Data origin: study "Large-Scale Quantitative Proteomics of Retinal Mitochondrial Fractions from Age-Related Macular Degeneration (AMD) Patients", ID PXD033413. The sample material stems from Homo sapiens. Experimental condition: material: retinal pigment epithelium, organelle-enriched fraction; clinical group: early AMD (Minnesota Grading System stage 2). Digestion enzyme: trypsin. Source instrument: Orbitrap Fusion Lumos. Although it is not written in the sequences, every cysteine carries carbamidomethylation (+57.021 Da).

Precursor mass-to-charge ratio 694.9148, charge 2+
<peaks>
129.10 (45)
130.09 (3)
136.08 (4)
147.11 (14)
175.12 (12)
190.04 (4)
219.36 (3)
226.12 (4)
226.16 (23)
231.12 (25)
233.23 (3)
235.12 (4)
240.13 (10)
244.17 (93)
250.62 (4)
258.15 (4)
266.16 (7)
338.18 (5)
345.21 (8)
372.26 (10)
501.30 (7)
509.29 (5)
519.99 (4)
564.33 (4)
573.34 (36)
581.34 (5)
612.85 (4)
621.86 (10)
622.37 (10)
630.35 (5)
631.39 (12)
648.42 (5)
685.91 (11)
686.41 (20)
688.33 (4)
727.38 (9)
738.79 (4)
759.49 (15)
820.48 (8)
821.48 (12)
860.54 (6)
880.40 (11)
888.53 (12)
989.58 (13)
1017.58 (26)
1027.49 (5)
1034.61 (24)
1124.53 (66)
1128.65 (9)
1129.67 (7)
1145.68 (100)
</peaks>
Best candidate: RLFTLKEEKPK
P(correct): 99%
Could also be: none close
Modified residues: none | Formula: C64H109N17O17 | Mass error: -2.7 ppm | Intensity explained: 67% | Bond coverage: 6 of 10 | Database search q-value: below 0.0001 | From protein: ADP-ribosylation factor-like protein 6-interacting protein 1 (ARL6IP1, Q15041) | Position in protein: 125-135 | Species: Homo sapiens | Precursor neutral mass: 1387.815 Da
Identified fragments: b9+ 1145.68; y2+ 244.17; y1-H2O+ 129.10; b9++ 573.34; b8+ 1017.58; y2-H2O+ 226.16; precursor-NH3++ 686.41; b6+ 759.49; y1+ 147.11; a8+ 989.58; b5+ 631.39; b7+ 888.53; precursor-H2O++ 685.91; b10++ iso1 622.37; y3+ 372.26; KE-H2O internal 240.13; b10++ 621.86; b9-NH3+ 1128.65; y4+ 501.30; y5+ 630.35; b8++ 509.29; b9-H2O++ 564.33; KE internal 258.15; b10-H2O++ 612.85; y1-NH3+ 130.09